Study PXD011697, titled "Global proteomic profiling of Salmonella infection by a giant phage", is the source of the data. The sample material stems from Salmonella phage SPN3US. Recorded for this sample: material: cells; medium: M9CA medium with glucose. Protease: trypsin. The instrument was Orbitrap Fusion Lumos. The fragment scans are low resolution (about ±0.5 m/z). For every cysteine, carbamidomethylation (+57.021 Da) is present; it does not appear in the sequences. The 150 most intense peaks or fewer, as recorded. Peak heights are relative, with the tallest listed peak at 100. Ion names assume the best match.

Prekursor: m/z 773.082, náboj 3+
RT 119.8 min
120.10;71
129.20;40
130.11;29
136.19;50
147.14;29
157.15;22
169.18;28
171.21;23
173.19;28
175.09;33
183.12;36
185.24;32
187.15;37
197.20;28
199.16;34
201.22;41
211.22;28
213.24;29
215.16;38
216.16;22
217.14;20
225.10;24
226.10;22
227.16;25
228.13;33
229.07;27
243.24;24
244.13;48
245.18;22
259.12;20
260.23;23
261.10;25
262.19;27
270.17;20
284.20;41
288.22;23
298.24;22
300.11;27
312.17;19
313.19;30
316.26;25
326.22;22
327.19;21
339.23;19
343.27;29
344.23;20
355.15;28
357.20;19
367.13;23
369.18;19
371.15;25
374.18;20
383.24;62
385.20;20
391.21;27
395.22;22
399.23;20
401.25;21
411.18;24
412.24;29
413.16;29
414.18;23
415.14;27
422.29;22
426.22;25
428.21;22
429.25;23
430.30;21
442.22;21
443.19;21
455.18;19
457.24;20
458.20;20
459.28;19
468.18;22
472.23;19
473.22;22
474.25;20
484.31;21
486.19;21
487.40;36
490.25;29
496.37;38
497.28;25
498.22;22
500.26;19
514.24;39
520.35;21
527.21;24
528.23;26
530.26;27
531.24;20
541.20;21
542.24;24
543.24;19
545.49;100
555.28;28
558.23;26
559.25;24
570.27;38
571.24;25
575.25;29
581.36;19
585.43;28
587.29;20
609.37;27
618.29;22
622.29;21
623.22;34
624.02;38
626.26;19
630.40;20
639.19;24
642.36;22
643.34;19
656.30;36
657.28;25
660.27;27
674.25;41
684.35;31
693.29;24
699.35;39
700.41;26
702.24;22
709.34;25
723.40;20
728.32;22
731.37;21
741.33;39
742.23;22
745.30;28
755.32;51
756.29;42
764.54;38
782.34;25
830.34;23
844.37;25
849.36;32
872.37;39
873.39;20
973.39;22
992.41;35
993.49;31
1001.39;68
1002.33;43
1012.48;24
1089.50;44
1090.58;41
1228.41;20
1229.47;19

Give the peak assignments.
y1 at 147.14, y2 at 260.23, y4 at 520.35, y6 at 782.34, y8 at 992.41, y9 at 1089.50, y9++ at 545.49, b2 at 270.17, b4 at 426.22, b5 at 555.28, b6 at 684.35, b7 at 741.33, b8 at 872.37, b9 at 1001.39, b11 at 1228.41, a1 or y1-H2O at 129.20, y12++ or b7-H2O at 723.40, F immonium at 120.10, b7 13C at 742.23, b8 13C at 873.39, b9 13C at 1002.33, b11 13C at 1229.47

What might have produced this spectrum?
RLGVEEGMELNPPIFDLFLK (prob. 0.99)

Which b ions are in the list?
b2, b4, b5, b6, b7, b8, b9 and b11.

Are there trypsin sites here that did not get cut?
1, located after R1.

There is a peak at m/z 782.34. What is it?
m/z 782.34 corresponds to y6, i.e. the last 6 residues (FDLFLK), charge 1+.

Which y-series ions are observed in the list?
y1, y2, y4, y6, y8 and y9.